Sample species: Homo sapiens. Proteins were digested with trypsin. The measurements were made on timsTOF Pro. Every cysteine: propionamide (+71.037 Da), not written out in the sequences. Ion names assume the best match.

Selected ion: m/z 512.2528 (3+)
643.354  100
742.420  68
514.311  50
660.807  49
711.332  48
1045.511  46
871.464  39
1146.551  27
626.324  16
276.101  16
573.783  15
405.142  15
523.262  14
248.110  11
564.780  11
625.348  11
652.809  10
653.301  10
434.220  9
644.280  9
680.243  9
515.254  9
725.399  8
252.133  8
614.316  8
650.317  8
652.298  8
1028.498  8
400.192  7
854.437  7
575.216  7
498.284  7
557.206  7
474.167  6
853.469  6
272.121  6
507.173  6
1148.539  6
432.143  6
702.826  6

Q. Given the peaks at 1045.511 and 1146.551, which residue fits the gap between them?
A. Gap 101.040: threonine (T), residue mass 101.048.

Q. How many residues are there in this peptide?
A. 12 residues in total.

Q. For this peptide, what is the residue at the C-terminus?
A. K, that is, lysine.

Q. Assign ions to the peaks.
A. 514.311: y4 | 643.354: y5 | 742.420: y6 | 871.464: y7 | 1045.511: y8 | 523.262: y8++ | 1146.551: y9 | 573.783: y9++ | 660.807: y10++ | 711.332: y11++ | 625.348: y5-H2O | 626.324: y5-NH3 | 725.399: y6-NH3 | 854.437: y7-NH3 | 564.780: y9-H2O++ | 652.298: y10-NH3++ | 276.101: int TC | 400.192: int ENR | 405.142: int TCE

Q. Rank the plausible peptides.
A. ITCTCEVENRPK
Probability correct: 99%
Other candidates: none close

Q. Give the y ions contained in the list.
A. y4, y5, y6, y7, y8, y9, y10 and y11.